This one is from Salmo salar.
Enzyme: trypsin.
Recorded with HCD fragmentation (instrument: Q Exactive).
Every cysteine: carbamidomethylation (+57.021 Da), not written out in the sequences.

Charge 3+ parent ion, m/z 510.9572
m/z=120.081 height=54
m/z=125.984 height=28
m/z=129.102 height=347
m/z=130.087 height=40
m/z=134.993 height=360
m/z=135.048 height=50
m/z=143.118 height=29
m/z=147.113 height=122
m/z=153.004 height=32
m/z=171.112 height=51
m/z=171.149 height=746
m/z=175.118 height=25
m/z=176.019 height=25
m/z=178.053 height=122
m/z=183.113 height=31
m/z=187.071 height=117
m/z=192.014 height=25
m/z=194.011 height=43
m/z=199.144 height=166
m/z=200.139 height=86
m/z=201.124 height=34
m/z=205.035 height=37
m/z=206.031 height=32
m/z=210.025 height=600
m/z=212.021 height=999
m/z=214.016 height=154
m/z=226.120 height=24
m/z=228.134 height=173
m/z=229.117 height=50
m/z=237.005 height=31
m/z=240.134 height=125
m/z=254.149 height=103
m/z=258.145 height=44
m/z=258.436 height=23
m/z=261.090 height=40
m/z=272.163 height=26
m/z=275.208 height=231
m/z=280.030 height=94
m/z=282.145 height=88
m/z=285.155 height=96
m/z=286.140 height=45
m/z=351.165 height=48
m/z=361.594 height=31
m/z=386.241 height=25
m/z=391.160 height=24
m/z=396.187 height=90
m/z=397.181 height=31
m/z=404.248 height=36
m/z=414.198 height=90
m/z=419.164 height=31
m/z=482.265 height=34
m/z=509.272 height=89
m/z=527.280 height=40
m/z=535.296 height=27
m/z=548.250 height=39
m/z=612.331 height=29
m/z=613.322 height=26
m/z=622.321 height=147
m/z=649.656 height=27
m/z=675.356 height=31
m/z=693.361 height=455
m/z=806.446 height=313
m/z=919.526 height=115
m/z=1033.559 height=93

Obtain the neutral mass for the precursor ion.
That works out to 1529.850 Da: (m/z − 1.00728) × 3.

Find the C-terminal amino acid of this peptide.
Lysine (K).

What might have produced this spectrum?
{"VVEGLNIIASMEKK": "very high"}

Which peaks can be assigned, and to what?
y1 (147.11), y2 (275.21), y3 (404.25), y4 (535.30), y5 (622.32), y6 (693.36), y7 (806.45), y8 (919.53), y9 (1033.56), b2 (199.14), b6 (612.33), y1-H2O (129.10), y1-NH3 (130.09), y3-H2O (386.24), y6-H2O (675.36), a2 (171.15), internal GLN (285.16), internal VEG (286.14), internal EGLN (414.20)

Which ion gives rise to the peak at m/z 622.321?
The peak at m/z 622.321 is the ion y5, which here means the last 5 residues (SMEKK), charge 1+.